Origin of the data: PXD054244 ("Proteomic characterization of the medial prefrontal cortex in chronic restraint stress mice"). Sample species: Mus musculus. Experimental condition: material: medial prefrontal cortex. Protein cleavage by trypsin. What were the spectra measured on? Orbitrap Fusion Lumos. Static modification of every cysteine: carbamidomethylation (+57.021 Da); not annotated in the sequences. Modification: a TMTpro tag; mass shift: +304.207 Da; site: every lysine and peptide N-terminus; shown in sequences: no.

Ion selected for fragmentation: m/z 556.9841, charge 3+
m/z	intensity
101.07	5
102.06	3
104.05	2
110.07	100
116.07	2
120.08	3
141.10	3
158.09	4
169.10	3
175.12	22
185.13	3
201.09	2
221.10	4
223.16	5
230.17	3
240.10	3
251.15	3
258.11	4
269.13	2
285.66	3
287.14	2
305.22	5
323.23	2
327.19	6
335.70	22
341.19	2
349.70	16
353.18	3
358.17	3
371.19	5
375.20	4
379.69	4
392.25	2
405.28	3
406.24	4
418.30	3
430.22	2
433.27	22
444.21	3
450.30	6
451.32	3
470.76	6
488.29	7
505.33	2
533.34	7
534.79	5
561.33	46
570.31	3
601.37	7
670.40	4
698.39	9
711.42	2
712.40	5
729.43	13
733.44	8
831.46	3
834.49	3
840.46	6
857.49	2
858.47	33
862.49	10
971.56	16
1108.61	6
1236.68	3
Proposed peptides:
1) QQHIEQLLAER (99%)
PTMs: only the fixed ones
Elemental formula: C66[13C]7H122N20[15N]2O22
Precursor error: +1.5 ppm
Matched intensity: 79%
Bonds covered: 9 of 10
Residues the ladder does not order: A9-E10
Assignments: imm. Q = 101.07, imm. E = 102.06, imm. H = 110.07, y1-NH3 = 158.09, y1 = 175.12, internal LA = 185.13, internal AE = 201.09, internal HI-CO = 223.16, internal EQ-H2O = 240.10, internal HI = 251.15, internal EQ = 258.11, y2-NH3 = 287.14, intact tag = 305.22, b3-NH3^2+ = 341.19, b3^2+ = 349.70, internal IEQ-H2O = 353.18, y3-NH3 = 358.17, internal IEQ = 371.19, y3 = 375.20, a1 = 405.28, b4^2+ = 406.24, b1 = 433.27, b5^2+ = 470.76, y4 = 488.29, a2 = 533.34, b6^2+ = 534.79, b2 = 561.33, y5 = 601.37, a3 = 670.40, b3 = 698.39, y6-H2O = 711.42, y6-NH3 = 712.40, y6 = 729.43, y7-H2O = 840.46, y7 = 858.47, y8 = 971.56, y9 = 1108.61, y10 = 1236.68